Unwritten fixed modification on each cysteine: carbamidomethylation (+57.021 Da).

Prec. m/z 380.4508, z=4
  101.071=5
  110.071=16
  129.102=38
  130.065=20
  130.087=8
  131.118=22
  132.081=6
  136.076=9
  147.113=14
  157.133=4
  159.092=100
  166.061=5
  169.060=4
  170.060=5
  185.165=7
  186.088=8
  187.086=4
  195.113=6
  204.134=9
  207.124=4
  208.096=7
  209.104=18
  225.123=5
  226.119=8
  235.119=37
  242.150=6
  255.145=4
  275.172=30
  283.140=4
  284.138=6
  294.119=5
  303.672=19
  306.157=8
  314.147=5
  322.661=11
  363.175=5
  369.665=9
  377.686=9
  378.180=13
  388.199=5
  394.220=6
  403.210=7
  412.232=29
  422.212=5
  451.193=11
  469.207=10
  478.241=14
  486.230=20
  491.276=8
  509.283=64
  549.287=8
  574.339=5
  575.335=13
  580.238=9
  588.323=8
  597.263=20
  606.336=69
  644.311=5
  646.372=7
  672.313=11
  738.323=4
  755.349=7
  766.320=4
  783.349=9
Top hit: LQGDKGQWPPHAGK, probability 0.99
PTMs: none
Formula: C68H103N21O19
Precursor error: +0.1 ppm
Share of listed intensity explained: 61%
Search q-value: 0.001
Neutral mass: 1517.774 Da
Order not shown by the fragments: L1-Q2, G3-W8
Fragment annotation: 101.071 Imm-Q | 110.071 Imm-H | 129.102 y1-H2O | 130.087 y1-NH3 | 147.113 y1 | 159.092 Imm-W | 186.088 int QG | 195.113 int PP | 204.134 y2 | 207.124 int PH-CO | 209.104 int HA | 225.123 b2-NH3 | 235.119 int PH | 242.150 b2 | 255.145 y5++ | 275.172 y3 | 284.138 int WP | 303.672 y6++ | 306.157 int PHA | 363.175 int PHAG | 388.199 y7-NH3++ | 394.220 y4-H2O | 403.210 int PPHA | 412.232 y4 | 509.283 y5 | 606.336 y6

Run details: The sample material stems from Mus musculus. Recorded for this sample: strain: HEK293T; extract: trypsin digest. Digestion was done with trypsin. Tandem mass spectra were obtained on Orbitrap Fusion Lumos.